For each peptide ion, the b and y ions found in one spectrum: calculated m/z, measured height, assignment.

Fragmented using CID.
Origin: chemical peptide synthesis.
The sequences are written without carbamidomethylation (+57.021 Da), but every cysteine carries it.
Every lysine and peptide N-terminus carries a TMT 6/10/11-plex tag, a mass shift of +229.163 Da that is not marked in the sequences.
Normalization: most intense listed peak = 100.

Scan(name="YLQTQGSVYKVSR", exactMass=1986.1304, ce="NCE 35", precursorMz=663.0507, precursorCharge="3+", ions=[(262.15, 6, "y2"), (359.74, 25, "y4^2"), (361.22, 8, "y3"), (393.23, 39, "b1"), (441.27, 17, "y5^2"), (490.81, 8, "y6^2"), (506.32, 42, "b2"), (534.32, 14, "y7^2"), (562.83, 39, "y8^2"), (626.86, 44, "y9^2"), (634.38, 92, "b3"), (677.39, 28, "y10^2"), (718.48, 17, "y4"), (735.42, 28, "b4"), (741.42, 47, "y11^2"), (797.96, 100, "y12^2"), (813.97, 39, "b10^2"), (863.48, 64, "b5"), (881.54, 25, "y5"), (907.02, 94, "b12^2"), (920.50, 11, "b6"), (980.61, 8, "y6"), (1007.54, 14, "b7"), (1067.64, 6, "y7"), (1106.60, 8, "b8"), (1124.66, 19, "y8"), (1252.72, 6, "y9"), (1269.67, 6, "b9"), (1353.77, 8, "y10")])

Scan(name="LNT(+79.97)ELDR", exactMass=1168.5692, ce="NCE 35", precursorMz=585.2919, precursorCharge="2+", ions=[(175.12, 29, "y1"), (290.15, 14, "y2"), (343.25, 15, "b1"), (403.23, 32, "y3"), (414.17, 9, "y6^2"), (457.30, 11, "b2"), (532.27, 100, "y4"), (638.31, 18, "b3"), (713.29, 1, "y5"), (767.35, 15, "b4"), (827.33, 6, "y6"), (880.44, 22, "b5"), (995.46, 59, "b6")])

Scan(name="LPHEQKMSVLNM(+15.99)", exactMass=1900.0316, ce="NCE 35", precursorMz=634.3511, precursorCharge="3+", ions=[(280.10, 9, "y2"), (289.19, 2, "b3^2"), (343.25, 7, "b1"), (353.71, 4, "b4^2"), (393.18, 9, "y3"), (417.74, 4, "b5^2"), (440.31, 2, "b2"), (492.25, 3, "y4"), (534.29, 2, "y7^2"), (577.37, 10, "b3"), (579.28, 100, "y5"), (596.37, 21, "b6^2"), (598.32, 5, "y8^2"), (661.89, 17, "b7^2"), (662.84, 4, "y9^2"), (705.40, 12, "b8^2"), (706.41, 11, "b4"), (710.32, 3, "y6"), (754.94, 37, "b9^2"), (779.90, 2, "y11^2"), (811.48, 41, "b10^2"), (868.50, 47, "b11^2")])

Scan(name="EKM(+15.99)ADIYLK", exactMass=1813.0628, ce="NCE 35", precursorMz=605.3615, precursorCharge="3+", ions=[(358.74, 2, "b2^2"), (359.21, 4, "b1"), (376.28, 12, "y1"), (432.26, 4, "b3^2"), (467.78, 4, "b4^2"), (476.29, 3, "y6^2"), (489.36, 13, "y2"), (525.29, 100, "b5^2"), (549.81, 7, "y7^2"), (581.83, 16, "b6^2"), (652.42, 16, "y3"), (663.36, 15, "b7^2"), (719.90, 7, "b8^2"), (728.44, 6, "y8^2"), (765.51, 47, "y4"), (880.53, 3, "y5"), (951.57, 2, "y6")])

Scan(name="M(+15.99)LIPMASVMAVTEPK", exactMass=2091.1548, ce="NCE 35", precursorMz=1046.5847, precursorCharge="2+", ions=[(376.28, 16, "y1"), (377.21, 8, "b1"), (473.33, 60, "y2"), (490.29, 16, "b2"), (602.37, 8, "y3"), (603.37, 44, "b3"), (703.42, 20, "y4"), (801.94, 8, "y13^2"), (802.49, 16, "y5"), (831.47, 8, "b5"), (873.52, 12, "y6"), (902.50, 32, "b6"), (989.54, 8, "b7"), (1004.56, 24, "y7"), (1088.60, 4, "b8"), (1103.63, 4, "y8"), (1190.67, 8, "y9"), (1219.65, 8, "b9"), (1261.70, 8, "y10"), (1290.68, 12, "b10"), (1389.75, 12, "b11"), (1392.74, 4, "y11"), (1489.80, 100, "y12"), (1490.80, 60, "b12"), (1602.88, 12, "y13"), (1619.84, 16, "b13"), (1715.96, 8, "y14"), (1716.89, 12, "b14")])

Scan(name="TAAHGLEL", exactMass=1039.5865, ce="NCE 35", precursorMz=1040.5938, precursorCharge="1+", ions=[(331.22, 3, "b1"), (374.23, 3, "y3"), (402.26, 12, "b2"), (473.29, 22, "b3"), (568.31, 11, "y5"), (610.35, 32, "b4"), (639.35, 6, "y6"), (667.37, 30, "b5"), (710.38, 7, "y7"), (780.46, 54, "b6"), (909.50, 100, "b7")])

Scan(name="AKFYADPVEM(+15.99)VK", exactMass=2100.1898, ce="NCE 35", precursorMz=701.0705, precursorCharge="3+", ions=[(376.28, 3, "y1"), (474.28, 2, "y6^2"), (475.34, 2, "y2"), (484.80, 2, "b4^2"), (520.32, 3, "b5^2"), (577.83, 100, "b6^2"), (622.38, 2, "y3"), (626.36, 2, "b7^2"), (675.89, 5, "b8^2"), (740.42, 3, "b9^2"), (751.42, 3, "y4"), (813.93, 2, "b10^2"), (863.47, 2, "b11^2"), (947.54, 18, "y6"), (1154.66, 3, "b6")])

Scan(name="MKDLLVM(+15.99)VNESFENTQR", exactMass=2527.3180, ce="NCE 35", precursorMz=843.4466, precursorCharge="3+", ions=[(417.25, 100, "b3^2"), (473.79, 33, "b4^2"), (518.27, 17, "y4"), (530.34, 58, "b5^2"), (579.87, 96, "b6^2"), (647.31, 12, "y5"), (653.39, 67, "b7^2"), (685.80, 4, "y11^2"), (702.92, 25, "b8^2"), (735.34, 8, "y12^2"), (759.94, 42, "b9^2"), (791.88, 8, "y13^2"), (794.38, 25, "y6"), (824.46, 50, "b10^2"), (833.50, 4, "b3"), (867.98, 8, "b11^2"), (881.41, 50, "y7"), (941.51, 4, "b12^2"), (946.58, 12, "b4"), (1006.04, 21, "b13^2"), (1010.45, 25, "y8"), (1059.66, 21, "b5"), (1063.06, 4, "b14^2"), (1084.56, 4, "y16^2"), (1113.58, 4, "b15^2"), (1124.50, 50, "y9"), (1158.73, 17, "b6"), (1177.61, 17, "b16^2"), (1223.57, 29, "y10"), (1370.60, 12, "y11"), (1469.67, 4, "y12"), (1695.84, 8, "y14")])

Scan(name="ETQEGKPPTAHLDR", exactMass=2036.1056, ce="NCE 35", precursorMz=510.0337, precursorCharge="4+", ions=[(175.12, 3, "y1"), (270.65, 6, "y4^2"), (290.15, 2, "y2"), (306.17, 2, "y5^2"), (359.21, 4, "b1"), (403.23, 10, "y3"), (405.22, 3, "y7^2"), (440.92, 5, "y10^3"), (453.74, 43, "y8^2"), (460.26, 5, "b2"), (540.29, 12, "y4"), (545.63, 5, "b11^3"), (566.32, 100, "b6^2"), (583.33, 1, "b12^3"), (588.32, 5, "b3"), (611.33, 6, "y5"), (614.85, 2, "b7^2"), (621.67, 11, "b13^3"), (632.37, 2, "y9^2"), (660.88, 7, "y10^2"), (712.37, 3, "y6"), (713.90, 4, "b9^2"), (717.36, 4, "b4"), (725.40, 4, "y11^2"), (749.42, 11, "b10^2"), (809.43, 6, "y7"), (906.48, 5, "y8")])

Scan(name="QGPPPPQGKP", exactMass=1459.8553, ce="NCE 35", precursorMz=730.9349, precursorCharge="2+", ions=[(358.23, 18, "b1"), (415.25, 21, "b2"), (426.76, 4, "y6^2"), (475.29, 4, "y7^2"), (512.30, 9, "b3"), (523.81, 8, "y8^2"), (609.36, 100, "b4"), (658.41, 23, "y4"), (706.41, 3, "b5"), (755.46, 6, "y5"), (803.46, 3, "b6"), (852.51, 13, "y6"), (949.57, 17, "y7"), (1046.62, 17, "y8"), (1103.64, 14, "y9")])

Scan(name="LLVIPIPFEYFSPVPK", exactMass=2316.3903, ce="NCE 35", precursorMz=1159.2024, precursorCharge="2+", ions=[(343.25, 8, "b1"), (376.28, 1, "y1"), (456.34, 27, "b2"), (473.33, 36, "y2"), (555.41, 53, "b3"), (668.49, 67, "b4"), (669.45, 23, "y4"), (720.39, 3, "y10^2"), (756.48, 8, "y5"), (765.54, 3, "b5"), (825.46, 2, "y12^2"), (878.63, 24, "b6"), (882.00, 1, "y13^2"), (903.55, 4, "y6"), (1066.61, 6, "y7"), (1122.75, 2, "b8"), (1195.66, 2, "y8"), (1251.79, 4, "b9"), (1414.85, 2, "b10"), (1439.78, 36, "y10"), (1552.86, 3, "y11"), (1561.92, 5, "b11"), (1648.96, 15, "b12"), (1649.91, 100, "y12"), (1763.00, 15, "y13"), (1845.08, 19, "b14"), (1862.07, 5, "y14"), (1975.15, 3, "y15")])

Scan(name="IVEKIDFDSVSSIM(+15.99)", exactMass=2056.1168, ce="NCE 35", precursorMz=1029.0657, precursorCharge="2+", ions=[(343.25, 6, "b1"), (442.32, 4, "b2"), (453.20, 4, "y4"), (552.27, 2, "y5"), (571.37, 9, "b3"), (639.30, 2, "y6"), (652.40, 6, "b7^2"), (709.92, 100, "b8^2"), (753.43, 32, "b9^2"), (754.33, 6, "y7"), (802.97, 60, "b10^2"), (808.41, 4, "y12^2"), (846.48, 47, "b11^2"), (857.94, 8, "y13^2"), (890.00, 43, "b12^2"), (901.40, 9, "y8"), (928.62, 25, "b4"), (946.54, 64, "b13^2"), (1041.71, 9, "b5"), (1156.73, 34, "b6"), (1303.80, 6, "b7"), (1418.83, 17, "b8"), (1486.77, 6, "y11"), (1505.86, 4, "b9"), (1604.93, 11, "b10"), (1691.96, 6, "b11"), (1714.88, 8, "y13"), (1778.99, 4, "b12")])